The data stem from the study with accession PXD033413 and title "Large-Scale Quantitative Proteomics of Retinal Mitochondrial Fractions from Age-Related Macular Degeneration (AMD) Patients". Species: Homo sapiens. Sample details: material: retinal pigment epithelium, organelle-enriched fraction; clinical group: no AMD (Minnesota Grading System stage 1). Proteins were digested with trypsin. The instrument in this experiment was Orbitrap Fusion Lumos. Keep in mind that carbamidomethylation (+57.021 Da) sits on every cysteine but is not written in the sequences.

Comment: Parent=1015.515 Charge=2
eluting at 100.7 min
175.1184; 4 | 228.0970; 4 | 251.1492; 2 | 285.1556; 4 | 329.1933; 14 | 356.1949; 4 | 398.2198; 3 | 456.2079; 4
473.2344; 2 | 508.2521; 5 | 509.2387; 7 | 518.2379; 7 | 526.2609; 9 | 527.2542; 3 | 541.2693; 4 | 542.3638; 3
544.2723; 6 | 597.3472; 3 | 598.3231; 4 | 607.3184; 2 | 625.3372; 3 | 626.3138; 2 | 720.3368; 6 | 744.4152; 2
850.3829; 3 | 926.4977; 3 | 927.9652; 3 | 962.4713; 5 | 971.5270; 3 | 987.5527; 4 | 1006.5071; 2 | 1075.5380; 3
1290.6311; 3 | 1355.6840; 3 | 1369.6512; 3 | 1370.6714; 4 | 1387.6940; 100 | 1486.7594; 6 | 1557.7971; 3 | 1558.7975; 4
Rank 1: STGLNAVPSQILEGQW[Dioxidation]AAR (very low, 35%)
Marked peaks: 175.1184 -> y1 | 228.0970 -> b3-H2O | 285.1556 -> internal GLN | 356.1949 -> internal GLNA | 456.2079 -> b5-NH3 | 473.2344 -> b5 | 518.2379 -> y4-NH3 | 526.2609 -> b6-H2O | 544.2723 -> b6 | 625.3372 -> b7-H2O | 626.3138 -> b7-NH3 | 720.3368 -> y6 | 962.4713 -> y8 | 1006.5071 -> prec-H2O^2+ | 1075.5380 -> y9 | 1290.6311 -> y11 | 1370.6714 -> y12-NH3 | 1387.6940 -> y12 | 1486.7594 -> y13 | 1557.7971 -> y14 | 1558.7975 -> y14 13C